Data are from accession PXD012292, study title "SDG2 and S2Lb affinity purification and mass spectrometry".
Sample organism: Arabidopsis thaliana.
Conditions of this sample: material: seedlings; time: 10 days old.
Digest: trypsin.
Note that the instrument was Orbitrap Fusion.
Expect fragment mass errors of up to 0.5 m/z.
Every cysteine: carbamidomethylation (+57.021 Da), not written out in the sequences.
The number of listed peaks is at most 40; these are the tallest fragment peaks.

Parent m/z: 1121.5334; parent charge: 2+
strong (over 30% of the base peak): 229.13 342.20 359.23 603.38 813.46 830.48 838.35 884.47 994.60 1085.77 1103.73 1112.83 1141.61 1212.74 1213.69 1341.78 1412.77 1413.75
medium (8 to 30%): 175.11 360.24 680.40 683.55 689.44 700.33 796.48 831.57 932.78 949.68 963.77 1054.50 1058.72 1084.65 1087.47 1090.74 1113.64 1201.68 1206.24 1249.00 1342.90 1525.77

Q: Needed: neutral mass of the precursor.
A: A neutral mass of 2241.052 Da follows from (m/z − 1.00728) × 2.

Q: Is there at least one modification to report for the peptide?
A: No.

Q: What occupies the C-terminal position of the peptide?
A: Lysine, K.

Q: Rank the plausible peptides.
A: NNLNFNIAEAFGVEDTSSTAK
Est. probability: 99%
Competing matches: none in contention

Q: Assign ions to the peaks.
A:
mz,ion
838.35,y8
994.60,y10
1141.61,y11
1212.74,y12
1341.78,y13
1412.77,y14
1525.77,y15
229.13,b2
342.20,b3
603.38,b5
830.48,b7
700.33,b6-17
813.46,b7-17
884.47,b8-17
1084.65,b10-17
689.44,a6
1112.83,precursor-18^2
1213.69,y12 13C
1342.90,y13 13C
1413.75,y14 13C